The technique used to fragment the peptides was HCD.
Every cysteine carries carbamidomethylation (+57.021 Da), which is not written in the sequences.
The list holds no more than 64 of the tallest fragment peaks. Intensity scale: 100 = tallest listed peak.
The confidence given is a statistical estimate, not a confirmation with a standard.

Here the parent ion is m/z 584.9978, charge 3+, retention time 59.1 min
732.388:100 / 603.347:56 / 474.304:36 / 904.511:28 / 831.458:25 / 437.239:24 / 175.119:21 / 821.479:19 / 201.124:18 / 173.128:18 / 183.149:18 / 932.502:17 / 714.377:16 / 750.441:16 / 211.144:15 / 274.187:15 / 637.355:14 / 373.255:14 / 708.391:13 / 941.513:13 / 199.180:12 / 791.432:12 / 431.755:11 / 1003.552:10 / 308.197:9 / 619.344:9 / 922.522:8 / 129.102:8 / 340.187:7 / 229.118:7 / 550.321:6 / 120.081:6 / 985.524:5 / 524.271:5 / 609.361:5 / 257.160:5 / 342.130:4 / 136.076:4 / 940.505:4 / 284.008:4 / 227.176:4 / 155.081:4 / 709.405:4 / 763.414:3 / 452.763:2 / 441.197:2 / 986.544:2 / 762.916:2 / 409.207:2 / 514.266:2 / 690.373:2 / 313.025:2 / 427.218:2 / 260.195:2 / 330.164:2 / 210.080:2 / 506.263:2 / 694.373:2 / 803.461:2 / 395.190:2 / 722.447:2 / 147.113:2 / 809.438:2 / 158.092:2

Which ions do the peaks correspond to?
y1 = 175.119, y2 = 274.187, y3 = 373.255, y4 = 474.304, y5 = 603.347, y6 = 732.388, y7 = 831.458, y8 = 932.502, b2 = 211.144, b3 = 308.197, b5 = 550.321, b6 = 637.355, b7 = 750.441, b8 = 821.479, b9 = 922.522, y1-NH3 = 158.092, y2-NH3 = 257.160, y6-H2O = 714.377, y9-H2O = 985.524, y14-H2O(2+) = 762.916, y14-NH3(2+) = 763.414, b6-H2O = 619.344, b8-H2O = 803.461, b9-H2O = 904.511, a2 = 183.149, a6 = 609.361, a7 = 722.447, internal-SL-CO = 173.128, internal-SL = 201.124, internal-VE = 229.118, internal-LES = 330.164, internal-PLE = 340.187, internal-PLES = 427.218, internal-PPLE = 437.239, internal-PPLES = 524.271

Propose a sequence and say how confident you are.
LPPLESLATVEETVVR
Probability: 0.99

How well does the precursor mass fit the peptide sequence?
The theoretical m/z is 584.9962, which gives an error of +2.7 ppm.

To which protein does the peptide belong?
Serine/threonine-protein phosphatase 2A 65 kDa regulatory subunit A alpha isoform (PPP2R1A, P30153), residues 90 to 105.

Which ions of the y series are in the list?
y1, y2, y3, y4, y5, y6, y7 and y8.

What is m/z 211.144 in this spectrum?
It is b2 at m/z 211.144: the first 2 residues (LP), charge 1+.